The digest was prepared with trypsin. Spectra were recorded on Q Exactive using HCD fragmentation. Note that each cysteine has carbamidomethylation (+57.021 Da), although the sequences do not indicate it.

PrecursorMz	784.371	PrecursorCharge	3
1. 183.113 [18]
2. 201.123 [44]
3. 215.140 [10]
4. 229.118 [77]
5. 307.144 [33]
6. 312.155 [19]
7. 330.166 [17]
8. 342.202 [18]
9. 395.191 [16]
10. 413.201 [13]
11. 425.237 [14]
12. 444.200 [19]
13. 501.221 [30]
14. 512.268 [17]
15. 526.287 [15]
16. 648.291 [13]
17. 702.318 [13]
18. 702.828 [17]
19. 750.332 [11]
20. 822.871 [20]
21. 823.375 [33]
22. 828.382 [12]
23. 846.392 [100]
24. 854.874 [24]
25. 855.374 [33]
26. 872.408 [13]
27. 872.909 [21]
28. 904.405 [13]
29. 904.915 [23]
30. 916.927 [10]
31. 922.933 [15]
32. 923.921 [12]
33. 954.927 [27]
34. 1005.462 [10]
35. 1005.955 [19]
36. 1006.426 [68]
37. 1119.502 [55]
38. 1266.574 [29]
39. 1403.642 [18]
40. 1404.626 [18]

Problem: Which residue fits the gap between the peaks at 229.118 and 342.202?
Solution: Peak-to-peak difference 113.084; matches leucine or isoleucine (L/I), residue mass 113.084.

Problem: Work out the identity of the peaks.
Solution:
- 201.123: a2
- 215.140: internal LT
- 229.118: b2
- 307.144: y2
- 312.155: internal DLT-18
- 330.166: internal DLT
- 342.202: b3
- 425.237: b4-18
- 444.200: y3
- 501.221: y4
- 526.287: b5-18
- 648.291: y5
- 702.318: y11^2
- 822.871: y14-64^2
- 823.375: y14-64^2 13C
- 828.382: y7-18
- 846.392: y7
- 854.874: y14^2
- 855.374: y14^2 13C
- 872.408: y15-64^2
- 872.909: y15-64^2 13C
- 904.405: y15^2
- 904.915: y15^2 13C
- 916.927: b16-18^2
- 922.933: y16-64^2
- 954.927: y16^2
- 1005.462: y17^2
- 1005.955: y17^2 13C
- 1006.426: y8
- 1119.502: y9
- 1266.574: y10
- 1403.642: y11

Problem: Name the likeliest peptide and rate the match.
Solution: IDLTTVGTM[Oxidation]HFLCPTFGHCK (secure, 99%)

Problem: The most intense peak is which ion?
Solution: Peak m/z 846.392 -> y7: the last 7 residues (PTFGHCK), charge 1+.

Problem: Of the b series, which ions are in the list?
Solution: b2 and b3.